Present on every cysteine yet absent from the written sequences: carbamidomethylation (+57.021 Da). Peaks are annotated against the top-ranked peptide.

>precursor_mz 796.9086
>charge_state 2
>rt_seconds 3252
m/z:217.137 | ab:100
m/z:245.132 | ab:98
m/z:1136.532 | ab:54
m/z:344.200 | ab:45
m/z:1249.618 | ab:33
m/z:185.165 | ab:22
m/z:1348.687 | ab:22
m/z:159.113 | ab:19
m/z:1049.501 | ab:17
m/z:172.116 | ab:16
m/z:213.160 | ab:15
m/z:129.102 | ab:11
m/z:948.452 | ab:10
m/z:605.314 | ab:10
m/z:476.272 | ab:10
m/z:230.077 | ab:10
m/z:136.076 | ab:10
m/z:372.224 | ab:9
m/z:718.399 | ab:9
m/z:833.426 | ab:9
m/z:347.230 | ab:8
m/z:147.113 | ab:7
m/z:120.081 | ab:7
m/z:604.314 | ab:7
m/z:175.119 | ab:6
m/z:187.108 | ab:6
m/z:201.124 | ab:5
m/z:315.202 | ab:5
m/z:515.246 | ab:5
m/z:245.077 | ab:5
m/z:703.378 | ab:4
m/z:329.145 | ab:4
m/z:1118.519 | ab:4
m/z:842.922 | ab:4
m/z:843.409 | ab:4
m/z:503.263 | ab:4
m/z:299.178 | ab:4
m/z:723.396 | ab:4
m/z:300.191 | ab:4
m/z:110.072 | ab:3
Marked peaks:
y1: 147.113
y3: 347.230
y4: 476.272
y5: 605.314
y6: 718.399
y7: 833.426
y8: 948.452
y9: 1049.501
y10: 1136.532
y11: 1249.618
y12: 1348.687
b2: 245.132
b3: 344.200
y1-18: 129.102
y10-18: 1118.519
a2: 217.137
internal IV-28: 185.165
internal LS: 201.124
internal IV: 213.160
internal VLS: 300.191
Match: MIVLSTDDLEESIK
Confidence: 0.99
Close rivals: none
Modified residues: none
Precursor mass error: +0.7 ppm
Intensity explained: 79%
Protein match: VOC domain-containing protein (FRAAL4180, Q0RI50)
Residues: 21-34
Order taken from the database: M1-I2, S12-I13

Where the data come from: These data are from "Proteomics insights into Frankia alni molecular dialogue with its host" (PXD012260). The biological material was derived from Frankia alni ACN14a. Recorded for this sample: strain: ACN14a. The peptides come from proteins digested with trypsin. Spectrometer: Q Exactive.